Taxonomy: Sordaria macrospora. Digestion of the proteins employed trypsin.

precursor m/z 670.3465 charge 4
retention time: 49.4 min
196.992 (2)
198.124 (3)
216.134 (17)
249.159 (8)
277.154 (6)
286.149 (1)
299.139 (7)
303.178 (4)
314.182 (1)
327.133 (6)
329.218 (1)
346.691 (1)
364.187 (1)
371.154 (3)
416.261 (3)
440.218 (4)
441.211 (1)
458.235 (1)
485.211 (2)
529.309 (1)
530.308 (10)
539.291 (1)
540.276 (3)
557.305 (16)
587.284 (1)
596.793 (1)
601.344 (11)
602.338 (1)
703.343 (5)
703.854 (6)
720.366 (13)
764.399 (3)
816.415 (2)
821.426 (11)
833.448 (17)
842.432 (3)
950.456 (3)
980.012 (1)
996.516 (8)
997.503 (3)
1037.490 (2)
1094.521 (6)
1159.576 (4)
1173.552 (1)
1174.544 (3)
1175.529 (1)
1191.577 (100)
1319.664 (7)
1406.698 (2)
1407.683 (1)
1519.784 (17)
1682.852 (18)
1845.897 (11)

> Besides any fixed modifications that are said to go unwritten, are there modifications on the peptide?
No, none to report.

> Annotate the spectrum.
y2 +QR (303.18), y3 +I (416.26), y4 +N (530.31), y5 +A (601.34), y6 +Y (764.40), y7 +G (821.43), y8 +E (950.46), y9 +S (1037.49), y10 +G (1094.52), y11 +P (1191.58), y12 +K (1319.66), y13 +S (1406.70), y13++ (703.85), y14 +L (1519.78), y15 +Y (1682.85), y16 +Y (1845.90), y17++ +L (980.01), b2 +SK (216.13), b5 +AGN (458.24), b6 +V (557.31), b7 +Y (720.37), b8 +L (833.45), b9 +Y (996.52), b10 +Y (1159.58), y2-NH3 (286.15), y11-H2O (1173.55), y11-NH3 (1174.54), y11-H2O++ (587.28), b2-H2O (198.12), b5-H2O (440.22), b5-NH3 (441.21), b6-H2O (539.29), b6-NH3 (540.28), b7-NH3 (703.34), b8-NH3 (816.42), a6 (529.31), internal YL-CO (249.16), internal YL (277.15), internal YY-CO (299.14), internal YY (327.13), internal LSK (329.22), internal YLS (364.19), internal PGSE (371.15)

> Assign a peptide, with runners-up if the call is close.
SKAGNVYLYYLSKPGSEGYANIQR 0.99